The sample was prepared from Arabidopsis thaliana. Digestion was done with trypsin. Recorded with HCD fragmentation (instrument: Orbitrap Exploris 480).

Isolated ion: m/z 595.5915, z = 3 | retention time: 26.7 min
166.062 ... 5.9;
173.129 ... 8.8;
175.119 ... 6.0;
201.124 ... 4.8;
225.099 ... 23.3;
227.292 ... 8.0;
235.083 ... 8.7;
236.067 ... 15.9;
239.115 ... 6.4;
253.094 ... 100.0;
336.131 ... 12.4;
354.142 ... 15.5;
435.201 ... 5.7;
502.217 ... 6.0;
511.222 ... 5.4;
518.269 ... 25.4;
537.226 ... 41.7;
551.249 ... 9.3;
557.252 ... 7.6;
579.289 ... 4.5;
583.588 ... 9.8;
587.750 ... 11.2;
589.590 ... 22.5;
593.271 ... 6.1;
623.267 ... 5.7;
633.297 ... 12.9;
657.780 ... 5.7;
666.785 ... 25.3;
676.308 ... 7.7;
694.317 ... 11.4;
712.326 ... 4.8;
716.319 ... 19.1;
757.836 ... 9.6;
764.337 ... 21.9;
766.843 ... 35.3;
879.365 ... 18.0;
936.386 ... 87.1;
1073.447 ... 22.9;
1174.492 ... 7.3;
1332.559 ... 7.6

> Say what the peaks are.
173.129 -> int TV-CO; 175.119 -> y1; 201.124 -> int TV; 225.099 -> a2; 235.083 -> b2-H2O; 239.115 -> int HT; 253.094 -> b2; 336.131 -> b3-H2O; 354.142 -> b3; 435.201 -> b4-H2O; 502.217 -> b10-H2O++; 511.222 -> b10++; 518.269 -> y4; 537.226 -> y9++; 557.252 -> y15+++; 587.750 -> y10++; 589.590 -> p-H2O+++; 593.271 -> b6-H2O; 623.267 -> y11++; 633.297 -> y5; 657.780 -> y12-H2O++; 666.785 -> y12++; 694.317 -> b7-H2O; 712.326 -> b7; 716.319 -> y13++; 757.836 -> y14-H2O++; 764.337 -> y6; 766.843 -> y14++; 879.365 -> y7; 936.386 -> y8; 1073.447 -> y9; 1174.492 -> y10; 1332.559 -> y12

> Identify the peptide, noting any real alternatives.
{"DHTVSATHGDMDQNTR": "99%"}